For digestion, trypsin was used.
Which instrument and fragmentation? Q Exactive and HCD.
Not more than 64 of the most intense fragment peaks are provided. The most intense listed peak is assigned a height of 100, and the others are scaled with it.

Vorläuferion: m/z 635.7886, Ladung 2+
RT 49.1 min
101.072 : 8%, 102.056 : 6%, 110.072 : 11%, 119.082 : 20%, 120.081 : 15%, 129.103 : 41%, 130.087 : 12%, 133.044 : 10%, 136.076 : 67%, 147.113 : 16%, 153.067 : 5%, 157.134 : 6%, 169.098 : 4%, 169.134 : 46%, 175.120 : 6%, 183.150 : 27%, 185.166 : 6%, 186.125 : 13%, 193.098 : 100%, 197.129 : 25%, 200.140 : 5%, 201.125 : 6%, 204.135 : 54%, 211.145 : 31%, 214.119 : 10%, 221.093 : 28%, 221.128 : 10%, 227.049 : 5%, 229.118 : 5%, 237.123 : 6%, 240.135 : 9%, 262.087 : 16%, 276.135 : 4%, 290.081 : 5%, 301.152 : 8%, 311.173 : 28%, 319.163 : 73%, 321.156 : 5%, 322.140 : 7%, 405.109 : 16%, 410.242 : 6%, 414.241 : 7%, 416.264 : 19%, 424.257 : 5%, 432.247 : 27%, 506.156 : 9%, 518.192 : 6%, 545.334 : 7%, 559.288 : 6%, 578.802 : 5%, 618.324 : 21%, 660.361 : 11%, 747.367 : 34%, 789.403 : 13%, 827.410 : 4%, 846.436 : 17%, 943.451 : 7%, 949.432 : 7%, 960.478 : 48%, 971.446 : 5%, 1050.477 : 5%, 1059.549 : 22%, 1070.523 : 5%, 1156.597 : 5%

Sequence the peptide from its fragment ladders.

For the precursor at m/z 635.7886 in charge state 2+, the neutral mass is 1269.563 Da.

y series | from C-terminus | start H2O + H+ (19.018):
y1 147.113: +128.095 = K
y2 204.135: +57.022 = G
y3 319.163: +115.028 = possibly D
y4 432.247: +113.084 = L/I
y5 545.334: +113.087 = L/I
y6 660.361: +115.027 = D
y7 789.403: +129.042 = E
y8 949.432: +160.029 = C(+57.02)
y9 1050.477: +101.045 = T
Whole peptide (MH+) minus the last y ion: 220.09 = a gap, perhaps G + Y

b ladder from the N-terminus, baseline proton = 1.007:
b2 221.093: +220.086 = a gap, perhaps G + Y
b3 322.140: +101.047 = T

Sequence with mass gaps: {220.086}TC(+57.02)EDLL{115.028}GK. L is written for L/I.

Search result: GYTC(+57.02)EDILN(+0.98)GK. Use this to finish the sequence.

- GY: calculated 220.085, observed 220.086
- N(+0.98): calculated 115.027, observed 115.028
Peptide mass: 1269.555 Da (calculated).

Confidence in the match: high
Labelled peaks:
147.11	y1
204.14	y2
319.16	y3
432.25	y4
545.33	y5
660.36	y6
789.40	y7
949.43	y8
1050.48	y9
221.09	b2
322.14	b3
129.10	y1-H2O
130.09	y1-NH3
186.13	y2-H2O
301.15	y3-H2O
193.10	a2
405.11	internal C(+57.02)ED
506.16	internal TC(+57.02)ED
518.19	internal C(+57.02)EDI
102.06	imm(E)
133.04	imm(C(cam))
136.08	imm(Y)